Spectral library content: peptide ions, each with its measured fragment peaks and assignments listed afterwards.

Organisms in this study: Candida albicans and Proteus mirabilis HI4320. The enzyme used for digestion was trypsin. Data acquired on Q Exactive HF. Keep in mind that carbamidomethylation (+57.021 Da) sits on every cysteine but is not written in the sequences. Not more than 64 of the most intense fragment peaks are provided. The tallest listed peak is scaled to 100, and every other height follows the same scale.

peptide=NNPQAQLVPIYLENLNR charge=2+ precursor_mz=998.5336
1. 120.081(3)
2. 136.076(11) "imm(Y)"
3. 175.119(10) "y1"
4. 183.150(5) "int. PI-CO"
5. 184.072(6)
6. 197.129(4) "int. VP"
7. 198.124(7) "int. PQ-CO"
8. 200.104(6) "int. QA"
9. 211.145(6) "int. PI"
10. 212.067(4) "b2-NH3"
11. 226.118(49) "int. PQ"
12. 226.142(3)
13. 229.093(14) "b2"
14. 235.144(7)
15. 263.139(5)
16. 272.135(3) "y2-NH3"
17. 278.113(4)
18. 289.161(3) "y2"
19. 297.155(30) "int. PQA"
20. 306.110(4)
21. 309.118(11) "b3-NH3"
22. 311.135(4)
23. 313.188(7) "int. AQL"
24. 314.183(8)
25. 323.135(3)
26. 326.145(7) "b3"
27. 328.163(5) "int. QAQ"
28. 341.218(3) "int. QLV"
29. 343.173(3)
30. 358.181(4)
31. 374.208(6) "int. PIY"
32. 408.187(7)
33. 420.151(7)
34. 425.214(26) "int. PQAQ"
35. 437.179(11) "b4-NH3"
36. 454.202(4) "b4"
37. 491.189(5)
38. 508.215(12) "b5-NH3"
39. 510.306(6)
40. 516.291(17) "y4"
41. 521.272(8)
42. 525.240(6) "b5"
43. 538.297(17) "int. PQAQL"
44. 609.363(4)
45. 616.335(4) "int. PIYLE"
46. 636.277(5) "b6-NH3"
47. 637.370(5) "int. PQAQLV"
48. 653.301(5) "b6"
49. 695.320(4)
50. 696.320(5)
51. 749.359(6) "b7-NH3"
52. 758.413(3) "y6"
53. 766.378(4) "b7"
54. 921.473(7) "y7"
55. 922.495(3)
56. 1114.581(5) "y9-NH3"
57. 1131.615(100) "y9"
58. 1230.676(22) "y10"
59. 1343.766(14) "y11"
60. 1455.801(3)
61. 1471.831(12) "y12"
62. 1542.858(12) "y13"
63. 1543.855(14) "y13 isotope"
64. 1544.839(5)
P(correct): 99%

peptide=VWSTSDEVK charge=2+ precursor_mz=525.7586
1. 120.081(13)
2. 127.086(100)
3. 129.102(66) "y1-H2O"
4. 130.065(33)
5. 130.086(23) "y1-NH3"
6. 132.081(32)
7. 136.076(7)
8. 141.066(7)
9. 147.112(31) "y1"
10. 157.097(5)
11. 157.133(4)
12. 158.092(6)
13. 159.077(4)
14. 159.091(55) "imm(W)"
15. 161.092(6)
16. 169.061(5)
17. 169.076(4)
18. 169.097(4)
19. 170.059(14)
20. 171.076(10)
21. 175.119(14)
22. 183.113(6)
23. 187.087(41)
24. 189.087(10)
25. 199.181(4)
26. 201.123(5)
27. 203.067(10)
28. 213.139(12)
29. 216.299(5)
30. 228.171(4) "y2-H2O"
31. 231.097(5)
32. 240.133(9)
33. 245.078(12)
34. 246.155(4)
35. 246.181(30) "y2"
36. 258.109(5)
37. 258.160(44) "a2"
38. 267.116(34)
39. 275.208(6)
40. 286.105(5) "int. TSD-H2O"
41. 286.155(13) "b2"
42. 304.114(6) "int. TSD"
43. 314.099(5) "int. SDE-H2O"
44. 332.109(20) "int. SDE"
45. 355.125(4)
46. 357.214(11) "y3-H2O"
47. 373.137(7)
48. 375.223(7) "y3"
49. 391.146(10) "int. STSD"
50. 415.145(4)
51. 431.181(4)
52. 433.155(5) "int. TSDE"
53. 436.229(5)
54. 484.166(10)
55. 490.251(8) "y4"
56. 492.193(5)
57. 502.176(12)
58. 520.188(15)
59. 577.283(11) "y5"
60. 619.258(4)
61. 678.336(9) "y6"
62. 765.362(55) "y7"
63. 822.414(4)
64. 951.441(8) "y8"
P(correct): 99%

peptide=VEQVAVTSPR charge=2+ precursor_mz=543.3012
1. 120.081(4)
2. 129.066(9)
3. 129.102(36)
4. 130.087(9)
5. 136.076(4)
6. 138.091(4)
7. 141.102(6)
8. 143.118(7) "int. VA-CO"
9. 147.112(8)
10. 156.102(4)
11. 158.092(5) "y1-NH3"
12. 169.097(5)
13. 169.133(12)
14. 171.113(7) "int. VA"
15. 175.119(17) "y1"
16. 182.128(13)
17. 183.113(23)
18. 186.124(14)
19. 197.128(9)
20. 200.139(14) "int. QV-CO"
21. 201.123(100) "a2"
22. 204.134(11)
23. 210.124(5)
24. 211.108(5) "b2-H2O"
25. 226.118(4)
26. 228.134(12) "int. QV"
27. 229.118(49) "b2"
28. 240.098(13) "int. EQ-H2O"
29. 244.130(4)
30. 255.145(34) "y2-NH3"
31. 258.108(11) "int. EQ"
32. 258.144(6)
33. 267.112(5)
34. 272.171(12) "y2"
35. 281.161(4)
36. 299.171(5) "int. QVA"
37. 311.171(4)
38. 319.160(13)
39. 325.223(6)
40. 339.165(8) "b3-H2O"
41. 341.184(4)
42. 342.175(9) "y3-NH3"
43. 343.160(19)
44. 357.176(26) "b3"
45. 359.203(11) "y3"
46. 382.153(4)
47. 420.240(5) "y8-H2O 2+"
48. 429.249(5) "y8 2+"
49. 440.250(14)
50. 447.255(14)
51. 460.251(39) "y4"
52. 515.283(4)
53. 546.320(4)
54. 559.320(34) "y5"
55. 568.216(12)
56. 625.365(5)
57. 630.356(86) "y6"
58. 643.376(37)
59. 699.255(5)
60. 729.425(39) "y7"
61. 742.444(5)
62. 839.469(4) "y8-H2O"
63. 840.459(9) "y8-NH3"
64. 857.484(26) "y8"
P(correct): 99%